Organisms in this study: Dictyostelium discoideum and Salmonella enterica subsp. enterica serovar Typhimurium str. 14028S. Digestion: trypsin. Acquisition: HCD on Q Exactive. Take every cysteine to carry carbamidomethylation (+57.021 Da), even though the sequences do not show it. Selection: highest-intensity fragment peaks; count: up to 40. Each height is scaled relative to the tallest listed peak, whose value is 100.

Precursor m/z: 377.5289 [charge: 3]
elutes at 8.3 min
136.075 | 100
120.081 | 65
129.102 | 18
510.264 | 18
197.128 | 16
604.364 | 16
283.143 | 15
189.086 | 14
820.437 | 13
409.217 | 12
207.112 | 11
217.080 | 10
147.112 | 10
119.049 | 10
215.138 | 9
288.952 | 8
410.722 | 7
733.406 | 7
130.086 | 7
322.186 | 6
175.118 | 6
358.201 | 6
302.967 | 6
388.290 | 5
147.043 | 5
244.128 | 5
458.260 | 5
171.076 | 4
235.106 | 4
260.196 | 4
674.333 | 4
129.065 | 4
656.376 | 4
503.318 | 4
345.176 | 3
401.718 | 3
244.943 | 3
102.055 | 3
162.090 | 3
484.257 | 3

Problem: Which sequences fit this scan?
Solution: YFSETDKIK (0.99)

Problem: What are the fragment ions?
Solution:
102.055 E immonium
120.081 F immonium
129.102 y1-H2O+
130.086 y1-NH3+
136.075 Y immonium
147.112 y1+
189.086 int. SE-CO
207.112 int. FS-CO
217.080 int. SE
235.106 int. FS
244.128 int. DK
260.196 y2+
283.143 a2+
345.176 int. TDK
358.201 y6-H2O++
388.290 y3+
401.718 y7-H2O++
410.722 y7++
458.260 int. TDKI
484.257 y8++
503.318 y4+
604.364 y5+
733.406 y6+
820.437 y7+

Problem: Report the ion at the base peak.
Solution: The peak at m/z 136.075 belongs to Y immonium, i.e. the immonium ion of tyrosine.

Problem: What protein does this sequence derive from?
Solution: Inosine-5'-monophosphate dehydrogenase (impdh, Q54QQ0, Dictyostelium discoideum), residues 431 to 439.